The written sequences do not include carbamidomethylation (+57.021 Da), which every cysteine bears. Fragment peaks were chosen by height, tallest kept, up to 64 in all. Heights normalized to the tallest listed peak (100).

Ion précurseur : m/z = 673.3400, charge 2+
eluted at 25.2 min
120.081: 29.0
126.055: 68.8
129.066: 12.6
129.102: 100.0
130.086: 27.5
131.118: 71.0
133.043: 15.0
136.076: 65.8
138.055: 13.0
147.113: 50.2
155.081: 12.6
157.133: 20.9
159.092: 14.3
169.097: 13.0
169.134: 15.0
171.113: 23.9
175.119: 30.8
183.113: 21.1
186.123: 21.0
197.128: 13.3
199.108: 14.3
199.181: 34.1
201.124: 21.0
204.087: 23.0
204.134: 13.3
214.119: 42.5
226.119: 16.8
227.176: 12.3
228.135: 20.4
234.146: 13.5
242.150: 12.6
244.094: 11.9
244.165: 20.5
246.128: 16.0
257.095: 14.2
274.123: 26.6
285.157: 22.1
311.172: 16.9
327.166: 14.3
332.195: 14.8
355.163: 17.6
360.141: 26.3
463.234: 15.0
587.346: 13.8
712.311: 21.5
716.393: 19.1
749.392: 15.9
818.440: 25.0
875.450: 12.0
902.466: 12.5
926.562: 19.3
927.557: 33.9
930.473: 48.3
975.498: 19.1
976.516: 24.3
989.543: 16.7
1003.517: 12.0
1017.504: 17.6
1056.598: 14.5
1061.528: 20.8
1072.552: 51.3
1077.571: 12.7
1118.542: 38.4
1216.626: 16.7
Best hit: LCPGAEDLEITK
Probability correct: 90%
Could also be: none in contention
Calculated mass: 1344.6595 Da | Precursor mass error: +4.4 ppm | Bonds covered: 3 of 11 | Stretches of unproven order: L1-C2, G4-T11
Fragment matches: 147.113 (y1+); 975.498 (y9+); 1072.552 (y10+); 274.123 (b2+); 129.102 (y1-H2O+); 130.086 (y1-NH3+); 246.128 (a2+); 133.043 (imm C(cam))

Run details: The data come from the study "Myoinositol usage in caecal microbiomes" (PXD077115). Organism(s): Gallus gallus. The proteins had been digested by trypsin. Setup: Q Exactive HF, HCD.